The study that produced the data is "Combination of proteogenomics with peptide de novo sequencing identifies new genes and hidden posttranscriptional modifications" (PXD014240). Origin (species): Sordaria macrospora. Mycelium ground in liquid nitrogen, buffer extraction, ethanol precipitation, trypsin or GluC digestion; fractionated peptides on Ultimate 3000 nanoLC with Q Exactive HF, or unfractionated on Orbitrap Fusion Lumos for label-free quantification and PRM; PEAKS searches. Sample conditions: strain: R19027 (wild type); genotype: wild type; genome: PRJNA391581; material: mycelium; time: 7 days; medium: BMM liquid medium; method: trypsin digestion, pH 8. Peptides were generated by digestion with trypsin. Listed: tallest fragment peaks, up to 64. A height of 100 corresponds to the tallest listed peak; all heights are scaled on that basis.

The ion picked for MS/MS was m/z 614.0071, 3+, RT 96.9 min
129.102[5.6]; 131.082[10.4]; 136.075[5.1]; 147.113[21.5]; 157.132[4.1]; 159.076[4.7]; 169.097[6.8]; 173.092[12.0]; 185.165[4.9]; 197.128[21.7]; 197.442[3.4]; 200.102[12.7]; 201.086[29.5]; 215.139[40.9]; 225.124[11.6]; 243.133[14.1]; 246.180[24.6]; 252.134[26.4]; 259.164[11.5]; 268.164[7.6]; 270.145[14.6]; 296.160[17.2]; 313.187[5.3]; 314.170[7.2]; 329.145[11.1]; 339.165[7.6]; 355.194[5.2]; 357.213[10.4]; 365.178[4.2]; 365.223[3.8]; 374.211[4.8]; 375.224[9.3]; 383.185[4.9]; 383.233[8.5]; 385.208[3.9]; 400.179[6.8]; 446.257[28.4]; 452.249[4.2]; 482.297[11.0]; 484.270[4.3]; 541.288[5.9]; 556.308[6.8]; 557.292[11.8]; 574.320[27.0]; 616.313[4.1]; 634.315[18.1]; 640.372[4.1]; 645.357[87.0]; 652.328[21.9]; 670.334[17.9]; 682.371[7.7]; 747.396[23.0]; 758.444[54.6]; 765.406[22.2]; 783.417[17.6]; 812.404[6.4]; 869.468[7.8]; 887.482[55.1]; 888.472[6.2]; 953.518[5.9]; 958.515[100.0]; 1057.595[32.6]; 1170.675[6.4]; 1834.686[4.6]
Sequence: ELASPATLVAELAQAEVK 99%
Elemental formula: C81H138N20O28 | Precursor error: +0.3 ppm | Share of listed intensity explained: 82% | Bonds covered: 13 of 17 | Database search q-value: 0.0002 | Protein: Flavoprotein domain-containing protein (SMACR_07817, A0A8S8ZSH6) | Position in protein: 17-34 | Species: Sordaria macrospora | Neutral mass: 1838.999 Da | Termini: one end was not made by the enzyme | Residues the ladder does not order: E1-L2, S4-T7
Labelled peaks: 129.102 = y(1)-18, 131.082 = internal AS-28, 147.113 = y(1), 159.076 = internal AS, 169.097 = internal PA, 173.092 = internal AT, 200.102 = internal AQ, 201.086 = internal AE, 215.139 = a(2), 225.124 = b(2)-18, 243.133 = b(2), 246.180 = y(2), 252.134 = internal PAT-18, 270.145 = internal PAT, 296.160 = b(3)-18, 313.187 = internal LAQ, 314.170 = b(3), 329.145 = internal QAE, 357.213 = y(3)-18, 375.224 = y(3), 383.185 = b(4)-18, 385.208 = internal AELA, 400.179 = internal AQAE, 446.257 = y(4), 482.297 = internal PATLV, 556.308 = y(5)-18, 557.292 = y(5)-17, 574.320 = y(5), 645.357 = y(6), 652.328 = b(7)-18, 670.334 = b(7), 758.444 = y(7), 765.406 = b(8)-18, 783.417 = b(8), 869.468 = y(8)-18, 887.482 = y(8), 953.518 = b(10), 958.515 = y(9), 1057.595 = y(10), 1170.675 = y(11)